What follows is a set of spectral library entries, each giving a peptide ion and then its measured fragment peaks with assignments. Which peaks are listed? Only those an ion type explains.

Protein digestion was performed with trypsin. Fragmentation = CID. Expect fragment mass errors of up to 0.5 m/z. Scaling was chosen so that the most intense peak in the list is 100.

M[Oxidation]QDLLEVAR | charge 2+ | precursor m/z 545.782
(175.07 | 9) y1
(246.03 | 30) y2
(258.97 | 12) b2-NH3
(276.03 | 19) b2
(345.10 | 42) y3
(390.97 | 35) b3
(474.09 | 75) y4
(475.05 | 18) y4 iso1
(504.05 | 37) b4
(536.72 | 100) p-H2O++
(587.23 | 59) y5
(588.14 | 23) y5 iso1
(700.21 | 32) y6
(815.15 | 68) y7
(816.19 | 23) y7 iso1
(845.18 | 11) b7
P(correct): 0.99

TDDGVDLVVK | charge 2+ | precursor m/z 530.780
(217.01 | 37) b2
(246.07 | 8) y2
(331.96 | 10) b3
(345.03 | 11) y3
(389.10 | 8) b4
(458.07 | 22) y4
(488.14 | 15) b5
(521.55 | 100) p-H2O++
(573.15 | 61) y5
(574.08 | 14) y5 iso1
(672.19 | 25) y6
(673.36 | 9) y6 iso1
(729.12 | 29) y7
(730.15 | 16) y7 iso1
(815.12 | 11) b8
(844.24 | 92) y8
(845.13 | 51) y8 iso1
P(correct): 0.99